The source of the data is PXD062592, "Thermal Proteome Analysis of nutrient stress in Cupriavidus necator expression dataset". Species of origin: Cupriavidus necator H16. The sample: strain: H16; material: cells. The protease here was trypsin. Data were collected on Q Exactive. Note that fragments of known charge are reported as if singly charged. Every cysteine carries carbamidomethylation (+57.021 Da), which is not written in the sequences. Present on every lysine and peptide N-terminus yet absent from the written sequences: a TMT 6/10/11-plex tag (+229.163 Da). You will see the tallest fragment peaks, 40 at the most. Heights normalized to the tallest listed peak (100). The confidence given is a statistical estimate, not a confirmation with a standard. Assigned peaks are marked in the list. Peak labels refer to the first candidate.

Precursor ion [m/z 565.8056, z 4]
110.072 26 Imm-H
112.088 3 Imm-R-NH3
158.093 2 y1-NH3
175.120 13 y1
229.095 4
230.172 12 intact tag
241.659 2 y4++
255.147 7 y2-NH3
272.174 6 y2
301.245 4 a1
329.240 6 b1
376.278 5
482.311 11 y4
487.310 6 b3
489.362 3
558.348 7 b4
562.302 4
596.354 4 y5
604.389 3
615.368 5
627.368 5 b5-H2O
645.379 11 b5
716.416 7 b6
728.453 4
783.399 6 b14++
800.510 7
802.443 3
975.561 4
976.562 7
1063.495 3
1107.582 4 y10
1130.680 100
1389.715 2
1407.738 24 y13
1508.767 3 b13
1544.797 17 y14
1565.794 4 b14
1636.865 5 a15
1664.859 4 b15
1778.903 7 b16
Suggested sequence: VTGASAHGSRPEEGVNPLPR (99%)
PTMs: only the fixed ones; Molecular formula: C93[13C]4H159N30[15N]O31; Precursor mass error: +0.4 ppm; Explained intensity: 57%; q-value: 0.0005; Observed mass: 2259.193 Da; Order not shown by the fragments: T2-G3, G8-R10, P11-E13, P17-L18